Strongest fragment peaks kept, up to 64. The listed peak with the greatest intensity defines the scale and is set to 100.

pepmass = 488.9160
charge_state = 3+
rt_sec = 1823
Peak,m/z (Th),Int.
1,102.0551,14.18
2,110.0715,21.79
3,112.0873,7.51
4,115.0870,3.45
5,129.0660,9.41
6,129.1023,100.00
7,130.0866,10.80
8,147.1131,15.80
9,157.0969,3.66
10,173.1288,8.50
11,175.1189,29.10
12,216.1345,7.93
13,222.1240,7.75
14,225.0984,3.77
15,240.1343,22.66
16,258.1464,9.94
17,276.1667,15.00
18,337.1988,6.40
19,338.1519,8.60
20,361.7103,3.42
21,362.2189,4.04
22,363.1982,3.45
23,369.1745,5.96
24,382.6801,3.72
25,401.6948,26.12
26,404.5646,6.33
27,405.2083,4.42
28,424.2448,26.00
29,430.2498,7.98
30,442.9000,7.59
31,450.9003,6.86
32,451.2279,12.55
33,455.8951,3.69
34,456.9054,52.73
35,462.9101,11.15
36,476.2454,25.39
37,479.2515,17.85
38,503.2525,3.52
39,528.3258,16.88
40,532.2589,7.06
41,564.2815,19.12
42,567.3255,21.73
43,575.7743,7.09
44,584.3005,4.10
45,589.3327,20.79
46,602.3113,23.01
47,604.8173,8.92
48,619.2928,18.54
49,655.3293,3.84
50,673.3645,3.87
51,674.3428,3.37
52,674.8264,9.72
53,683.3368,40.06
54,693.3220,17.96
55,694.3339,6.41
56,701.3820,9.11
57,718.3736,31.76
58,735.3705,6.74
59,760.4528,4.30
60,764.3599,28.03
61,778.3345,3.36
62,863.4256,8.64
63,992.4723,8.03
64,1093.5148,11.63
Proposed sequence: VGSKTEVAEC[Carbamidomethyl]KEK
Posterior probability: 99%
Modifications: carbamidomethylation on C10; Matched intensity: 41%; From protein: General transcription factor 3C polypeptide 4 (GTF3C4, Q9UKN8); Location: 120-132; Taxon: Homo sapiens
Peak identities:
147.1131  y1
564.2815  y4
693.3220  y5
764.3599  y6
382.6801  y6++
863.4256  y7
992.4723  y8
1093.5148  y9
683.3368  y12++
455.8951  y12+++
157.0969  b2
602.3113  b6
701.3820  b7
451.2279  b9++
130.0866  y1-NH3
258.1464  y2-H2O
674.8264  y12-NH3++
584.3005  b6-H2O
129.1023  a2
216.1345  a3
102.0551  Imm-E

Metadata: Species: Homo sapiens. Sample details: material: cell line; strain: PEO1. The sample was digested using trypsin. Peptides were fragmented with HCD.